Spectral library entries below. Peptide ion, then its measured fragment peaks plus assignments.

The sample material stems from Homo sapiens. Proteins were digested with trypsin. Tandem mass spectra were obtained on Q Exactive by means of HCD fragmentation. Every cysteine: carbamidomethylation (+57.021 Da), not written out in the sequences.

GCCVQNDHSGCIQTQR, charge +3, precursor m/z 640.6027
190.064 | 168 <a2>
195.088 | 166
196.072 | 204
201.033 | 230
203.103 | 171
218.060 | 309 <b2>
232.112 | 474
272.173 | 259
287.081 | 349
404.227 | 174 <y3>
409.171 | 331
416.301 | 182
450.174 | 171
532.287 | 303 <y4>
539.736 | 169
540.239 | 181
555.610 | 343
561.613 | 531
569.618 | 213
569.950 | 287
575.622 | 580
608.615 | 188
645.365 | 193 <y5>
704.815 | 196
705.306 | 198
713.316 | 197 <y12-H2O^2>
713.816 | 261 <y12-NH3^2>
740.338 | 179
741.337 | 229
761.419 | 186
782.383 | 172
805.397 | 171 <y6>
862.423 | 674 <y7>
892.464 | 220
949.456 | 999 <y8>
1022.460 | 212
1086.515 | 415 <y9>
1157.425 | 238
1201.547 | 184 <y10>
1315.587 | 175 <y11>
How sure: 99%